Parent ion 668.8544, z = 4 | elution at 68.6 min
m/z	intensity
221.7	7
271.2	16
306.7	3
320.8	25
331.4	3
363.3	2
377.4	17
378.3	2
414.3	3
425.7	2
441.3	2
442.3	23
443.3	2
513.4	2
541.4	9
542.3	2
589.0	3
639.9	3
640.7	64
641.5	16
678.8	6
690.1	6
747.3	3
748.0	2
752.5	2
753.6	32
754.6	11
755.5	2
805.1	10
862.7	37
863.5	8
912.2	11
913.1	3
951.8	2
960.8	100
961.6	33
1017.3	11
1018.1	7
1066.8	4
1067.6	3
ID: [+304.2054]-HVVLPVDDDSDLNVVASFDRR
Confidence in the match: high, 99%
Formula: C109[13C]7H186N33[15N]O38
Calculated mass: 2671.3872 Da
Precursor error: +0.5 ppm
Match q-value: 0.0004
Source protein: Retinoblastoma-binding protein 5 (Rbbp5, A6IC52)
Measured neutral mass: 2671.388 Da
Order taken from the database: P5-D7, S10-D11, L12-D19
Assigned peaks: b1^2 at 221.7, b2^2 at 271.2, b3^2 at 320.8, y2 at 331.4, b4^2 at 377.4, a1 at 414.3, b1 at 442.3, b1 M+1 at 443.3, a2 at 513.4, b2 at 541.4, b2 M+1 at 542.3, y10^2 at 589.0, y17^3 at 640.7, y12^2 at 690.1, y13^2 at 747.3, b4 at 753.6, b4 M+1 at 754.6, y14^2 at 805.1, b13^2 or y15^2 at 862.7, b14^2 or y16^2 at 912.2, y17^2 at 960.8, y18^2 at 1017.3, y19^2 at 1066.8

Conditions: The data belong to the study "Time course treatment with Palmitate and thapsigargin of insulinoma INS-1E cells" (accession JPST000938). Biological source: Rattus rattus. Sample details: material: INS-1E insulinoma cells; strain: INS-1E. Enzymatic digestion was performed using trypsin. Acquisition: CID on LTQ Orbitrap Velos. Fragments were measured at unit resolution, so match them within 0.5 m/z.